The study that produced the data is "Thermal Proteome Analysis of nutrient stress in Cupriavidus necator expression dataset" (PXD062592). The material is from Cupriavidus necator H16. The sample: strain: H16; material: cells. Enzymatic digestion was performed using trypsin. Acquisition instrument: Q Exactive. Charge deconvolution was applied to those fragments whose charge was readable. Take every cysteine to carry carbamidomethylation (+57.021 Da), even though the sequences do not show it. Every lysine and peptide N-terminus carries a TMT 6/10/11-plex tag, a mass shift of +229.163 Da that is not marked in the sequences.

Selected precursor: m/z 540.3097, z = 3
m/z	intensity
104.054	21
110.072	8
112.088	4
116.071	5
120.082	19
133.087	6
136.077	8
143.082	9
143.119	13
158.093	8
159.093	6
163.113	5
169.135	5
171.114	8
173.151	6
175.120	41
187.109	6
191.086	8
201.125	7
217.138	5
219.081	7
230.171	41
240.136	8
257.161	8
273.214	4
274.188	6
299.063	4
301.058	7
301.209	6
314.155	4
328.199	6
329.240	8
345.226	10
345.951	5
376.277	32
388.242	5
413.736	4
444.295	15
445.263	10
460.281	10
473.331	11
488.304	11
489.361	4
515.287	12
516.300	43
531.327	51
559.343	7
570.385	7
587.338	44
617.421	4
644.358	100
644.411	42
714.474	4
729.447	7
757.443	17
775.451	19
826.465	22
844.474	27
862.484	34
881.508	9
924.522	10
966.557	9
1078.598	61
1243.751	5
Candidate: ASGAAGLSMLSVAVR (99%)
Share of listed intensity explained: 70%; Bonds covered: 14 of 14; Taxon: Cupriavidus necator; Observed mass: 1617.907 Da; Stretches of unproven order: none
Identified fragments: 644.358 -> b6; 531.327 -> y5; 587.338 -> b5; 516.300 -> b4; 644.411 -> y6; 230.171 -> tag ion; 175.120 -> y1; 862.484 -> y8; 844.474 -> b8; 826.465 -> b8-H2O; 104.054 -> imm M; 775.451 -> y7; 757.443 -> b7; 444.295 -> y4; 143.119 -> int(GL-CO); 488.304 -> a4; 445.263 -> b3; 345.226 -> y3; 143.082 -> int(AA); 158.093 -> y1-NH3; 257.161 -> y2-NH3; 171.114 -> int(GL); 191.086 -> int(SM-CO); 219.081 -> int(SM); 201.125 -> int(LS); 559.343 -> a5; 729.447 -> a7; 328.199 -> y3-NH3; 301.209 -> b1; 274.188 -> y2; 187.109 -> int(SV); 388.242 -> b2; 273.214 -> a1; 112.088 -> imm R-NH3